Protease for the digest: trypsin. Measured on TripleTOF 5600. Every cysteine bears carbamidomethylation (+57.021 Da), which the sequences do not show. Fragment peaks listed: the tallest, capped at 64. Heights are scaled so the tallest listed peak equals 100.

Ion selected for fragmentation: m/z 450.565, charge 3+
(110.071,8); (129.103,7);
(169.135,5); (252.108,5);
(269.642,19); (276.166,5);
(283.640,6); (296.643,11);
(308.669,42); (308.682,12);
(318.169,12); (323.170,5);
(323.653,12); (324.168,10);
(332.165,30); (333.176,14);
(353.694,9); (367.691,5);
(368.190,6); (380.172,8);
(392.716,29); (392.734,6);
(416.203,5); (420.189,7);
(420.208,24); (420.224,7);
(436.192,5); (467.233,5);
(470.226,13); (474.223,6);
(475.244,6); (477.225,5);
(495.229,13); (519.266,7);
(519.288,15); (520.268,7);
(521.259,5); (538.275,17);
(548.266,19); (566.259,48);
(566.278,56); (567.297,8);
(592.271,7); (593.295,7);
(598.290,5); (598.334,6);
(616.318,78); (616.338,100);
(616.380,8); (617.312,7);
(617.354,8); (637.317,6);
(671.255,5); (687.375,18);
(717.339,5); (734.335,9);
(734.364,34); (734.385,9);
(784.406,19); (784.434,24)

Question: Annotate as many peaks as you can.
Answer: y3 at 333.176 | y4 at 420.208 | y6 at 616.338 | y6(2+) at 308.669 | y7 at 687.375 | y8 at 784.406 | y8(2+) at 392.716 | b3 at 324.168 | b5 at 495.229 | b6 at 566.259 | b6(2+) at 283.640 | b7(2+) at 332.165 | b8 at 734.364 | b9(2+) at 416.203 | y1-H2O at 129.103 | b5-H2O at 477.225 | b6-H2O at 548.266 | b7-NH3(2+) at 323.653 | b8-NH3 at 717.339 | b13-H2O(2+) at 593.295 | a6 at 538.275 | internal HN at 252.108 | internal PVSGE at 470.226 | imm(H) at 110.071

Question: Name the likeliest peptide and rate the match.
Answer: SVHNGAPAPVSGEK, probability 99%

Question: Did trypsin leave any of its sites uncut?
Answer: No, none.

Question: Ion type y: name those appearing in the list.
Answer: y3, y4, y6, y7 and y8.

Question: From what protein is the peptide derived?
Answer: Collagen alpha-3(VI) chain (COL6A3, P12111), residues 1015 to 1028.

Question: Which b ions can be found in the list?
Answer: b3, b5, b6, b7, b8 and b9.